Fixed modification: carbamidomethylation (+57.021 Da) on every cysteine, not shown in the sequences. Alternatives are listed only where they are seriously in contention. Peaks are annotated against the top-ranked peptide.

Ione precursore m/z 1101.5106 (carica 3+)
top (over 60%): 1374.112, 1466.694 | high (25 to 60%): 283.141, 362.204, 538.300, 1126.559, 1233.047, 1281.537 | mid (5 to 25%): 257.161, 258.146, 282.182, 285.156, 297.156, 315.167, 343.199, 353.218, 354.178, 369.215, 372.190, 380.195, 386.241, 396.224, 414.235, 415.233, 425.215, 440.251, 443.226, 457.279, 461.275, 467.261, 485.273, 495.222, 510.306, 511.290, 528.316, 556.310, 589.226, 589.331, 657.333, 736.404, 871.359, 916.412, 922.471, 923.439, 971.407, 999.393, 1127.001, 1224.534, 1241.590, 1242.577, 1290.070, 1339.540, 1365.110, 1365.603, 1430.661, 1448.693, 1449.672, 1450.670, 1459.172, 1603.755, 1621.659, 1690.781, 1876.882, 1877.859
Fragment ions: 257.16 = y2-H2O, 258.15 = y2-NH3, 282.18 = int(LPA), 283.14 = int(PAN), 285.16 = b4, 297.16 = int(QVS-H2O), 315.17 = int(QVS), 343.20 = int(ATGL), 362.20 = y3, 369.22 = int(TGLP), 380.20 = int(PANP), 396.22 = int(LPAN), 415.23 = a6, 425.22 = b6-H2O, 443.23 = b6, 461.28 = y4, 495.22 = int(PANPD), 528.32 = a7, 538.30 = b7-H2O, 556.31 = b7, 589.23 = int(PDFND), 589.33 = y5, 736.40 = y6, 922.47 = y8, 1126.56 = y10, 1127.00 = y19^2, 1233.05 = y21^2, 1241.59 = y11, 1290.07 = y22^2, 1365.11 = y24-H2O^2, 1365.60 = y24-NH3^2, 1374.11 = y24^2, 1430.66 = y25^2, 1448.69 = y13-H2O, 1449.67 = y13-NH3, 1450.67 = y26-NH3^2, 1459.17 = y26^2, 1466.69 = y13, 1603.76 = y14, 1690.78 = y15, 1876.88 = y16
Possible identities:
- AAAATGLPANPDFNDWSHPQDGFGEFQVSQK (secure)
Mass error: +1.1 ppm
Bond coverage: 18 of 30
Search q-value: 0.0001
Source protein: Fatty acid photodecarboxylase, chloroplastic (FAP, A8JHB7)
Residues: 200-230
Protein's organism: Chlamydomonas reinhardtii

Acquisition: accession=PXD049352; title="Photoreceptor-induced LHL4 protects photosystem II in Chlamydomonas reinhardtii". Sample species: Chlamydomonas reinhardtii. Enzyme: trypsin. The instrument used was Orbitrap Exploris 480.